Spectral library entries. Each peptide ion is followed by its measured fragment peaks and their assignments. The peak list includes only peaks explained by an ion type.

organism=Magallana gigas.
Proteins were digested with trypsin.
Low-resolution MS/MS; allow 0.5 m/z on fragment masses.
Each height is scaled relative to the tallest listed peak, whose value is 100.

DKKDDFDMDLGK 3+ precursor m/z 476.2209
204.15=6 "y2"
226.14=7 "b2-H2O"
244.28=11 "b4++ or b2"
300.26=13 "y3-NH3"
301.77=28 "b5++"
317.34=66 "y3"
375.44=27 "b6++"
413.31=22 "y7++"
423.89=14 "b7-H2O++"
432.48=88 "y4 or b7++"
438.14=95 "y11+++"
498.36=20 "b8++"
555.86=100 "b9++"
563.30=63 "y5"
564.42=24 "y5 iso1"
584.35=15 "b5-H2O"
592.44=28 "y10++"
602.35=18 "b5"
603.37=7 "b5 iso1"
678.35=45 "y6"
679.34=11 "y6 iso1"
749.38=5 "b6"
825.42=21 "y7"
826.50=5 "y7 iso1"
Certainty: 0.99

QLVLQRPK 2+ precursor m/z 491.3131
244.27=4 "y2"
436.34=2 "b4-H2O"
482.22=100 "prec-H2O++"
528.34=4 "y4"
624.32=9 "y5-NH3"
625.40=4 "y5-NH3 iso1"
641.47=7 "y5"
740.51=6 "y6"
Certainty: 0.95

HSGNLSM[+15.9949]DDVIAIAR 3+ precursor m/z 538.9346
246.26=20 "y2"
359.32=38 "y3"
430.27=90 "y4"
487.15=24 "b9++"
509.27=28 "b5"
593.23=83 "b11++"
628.83=100 "b12++"
685.46=67 "b13++"
720.77=18 "b14++"
973.25=20 "b9"
1072.41=27 "b10"
Certainty: 0.99

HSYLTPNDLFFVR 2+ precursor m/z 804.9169
388.24=3 "b3"
501.24=5 "b4"
584.28=7 "b5-H2O"
585.30=3 "b5-H2O iso1"
602.37=7 "b5"
681.39=9 "y5"
682.45=4 "y5 iso1"
779.41=4 "y6-NH3"
796.15=100 "prec-H2O++"
928.44=3 "b8"
1007.53=25 "y8"
1008.49=16 "y8 iso1"
1041.46=5 "b9"
1108.54=15 "y9"
1109.57=10 "y9 iso1"
1221.63=8 "y10"
1222.63=5 "y10 iso1"
1384.70=10 "y11"
1385.69=9 "y11 iso1"
1471.69=3 "y12"
Certainty: 0.90

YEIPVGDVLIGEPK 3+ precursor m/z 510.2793
244.22=7 "y2"
272.31=9 "y5++"
328.89=22 "y6++"
373.28=12 "y3"
374.37=2 "y3 iso1"
430.29=97 "y4"
431.30=17 "y4 iso1"
437.34=33 "b8++"
464.27=3 "y9++"
493.64=73 "b9++"
503.30=3 "b4"
543.33=64 "y5"
544.31=13 "y5 iso1"
550.46=100 "b10++"
578.94=27 "b11++"
643.51=11 "b12++"
656.40=34 "y6"
657.41=10 "y6 iso1"
774.38=20 "b7"
775.42=6 "b7 iso1"
873.45=36 "b8"
874.43=14 "b8 iso1"
986.48=32 "b9"
987.48=14 "b9 iso1"
Certainty: 0.99